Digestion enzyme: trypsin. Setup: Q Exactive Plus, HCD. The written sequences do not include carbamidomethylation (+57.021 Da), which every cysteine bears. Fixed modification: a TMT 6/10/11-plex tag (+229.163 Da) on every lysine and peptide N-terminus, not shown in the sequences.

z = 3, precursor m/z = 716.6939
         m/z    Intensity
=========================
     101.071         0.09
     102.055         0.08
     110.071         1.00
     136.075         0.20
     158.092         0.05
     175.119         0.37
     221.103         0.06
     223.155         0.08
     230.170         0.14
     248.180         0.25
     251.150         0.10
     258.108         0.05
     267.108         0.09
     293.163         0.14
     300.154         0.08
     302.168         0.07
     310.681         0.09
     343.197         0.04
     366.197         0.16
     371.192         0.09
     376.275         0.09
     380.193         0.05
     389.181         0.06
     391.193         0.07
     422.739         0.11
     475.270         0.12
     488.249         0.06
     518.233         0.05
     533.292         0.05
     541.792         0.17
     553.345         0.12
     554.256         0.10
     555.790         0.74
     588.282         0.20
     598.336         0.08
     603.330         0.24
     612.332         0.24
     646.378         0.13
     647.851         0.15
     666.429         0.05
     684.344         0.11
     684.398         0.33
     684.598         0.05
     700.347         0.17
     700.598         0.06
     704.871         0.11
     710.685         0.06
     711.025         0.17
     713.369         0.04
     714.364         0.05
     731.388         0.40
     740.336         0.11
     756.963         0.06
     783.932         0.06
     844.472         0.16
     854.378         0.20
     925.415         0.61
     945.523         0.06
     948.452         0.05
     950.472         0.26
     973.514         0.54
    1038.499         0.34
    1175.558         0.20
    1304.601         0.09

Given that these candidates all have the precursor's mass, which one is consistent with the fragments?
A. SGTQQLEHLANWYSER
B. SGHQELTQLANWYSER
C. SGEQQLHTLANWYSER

Option: A; peptide: SGTQQLEHLANWYSER. Matched ions (b and y): 19 for A, 11 for B and 11 for C.

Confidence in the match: 99%
Assigned peaks: y1 (175.119); y3 (391.193); y4 (554.256); y5 (740.336); y6 (854.378); y7 (925.415); y8 (1038.499); y9 (1175.558); y9++ (588.282); y10 (1304.601); b3 (475.270); b4 (603.330); b5 (731.388); b6 (844.472); b7 (973.514); b8++ (555.790); b9++ (612.332); b10++ (647.851); b11++ (704.871); y1-NH3 (158.092); y11-H2O++ (700.347); b5-NH3 (714.364); a7 (945.523); prec-H2O+++ (710.685); internal HL-CO (223.155); internal HL (251.150); internal EH (267.108); internal QLE (371.192); internal LEH (380.193); immonium Q (101.071); immonium E (102.055); immonium H (110.071); immonium Y (136.075); whole tag (230.170)